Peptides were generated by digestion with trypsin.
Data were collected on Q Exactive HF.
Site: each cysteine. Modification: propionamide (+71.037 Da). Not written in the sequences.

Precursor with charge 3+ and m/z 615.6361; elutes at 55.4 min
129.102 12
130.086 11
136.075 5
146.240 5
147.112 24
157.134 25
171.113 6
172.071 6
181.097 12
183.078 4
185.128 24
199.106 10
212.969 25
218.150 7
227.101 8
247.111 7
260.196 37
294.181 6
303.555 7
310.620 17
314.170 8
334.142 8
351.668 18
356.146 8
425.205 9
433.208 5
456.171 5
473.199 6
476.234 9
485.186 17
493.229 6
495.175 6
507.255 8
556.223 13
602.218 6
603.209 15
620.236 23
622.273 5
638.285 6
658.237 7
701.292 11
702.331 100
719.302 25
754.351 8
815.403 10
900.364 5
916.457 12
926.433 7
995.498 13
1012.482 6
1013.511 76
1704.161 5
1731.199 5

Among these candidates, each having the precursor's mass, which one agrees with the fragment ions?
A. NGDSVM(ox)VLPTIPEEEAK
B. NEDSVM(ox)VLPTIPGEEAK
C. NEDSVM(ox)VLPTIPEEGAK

Candidate A. Matched b and y ions stand at 13 for A, 3 for B and 2 for C.

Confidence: secure
Peak annotations:
- y1-H2O, 129.10
- y1-NH3, 130.09
- y1, 147.11
- PT-CO internal, 171.11
- b2, 172.07
- PT-H2O internal, 181.10
- PT internal, 199.11
- y2, 218.15
- PE internal, 227.10
- VM(ox) internal, 247.11
- SVM(ox) internal, 334.14
- y6^2, 351.67
- PEE internal, 356.15
- SVM(ox)V internal, 433.21
- b5-NH3, 456.17
- b5, 473.20
- y4, 476.23
- PEEE internal, 485.19
- y9^2, 507.26
- PEEEA internal, 556.22
- b6-H2O, 602.22
- b6-NH3, 603.21
- b6, 620.24
- b7-H2O, 701.29
- y6, 702.33
- b7, 719.30
- y7, 815.40
- y8, 916.46
- y9-H2O, 995.50
- b10-H2O, 1012.48
- y9, 1013.51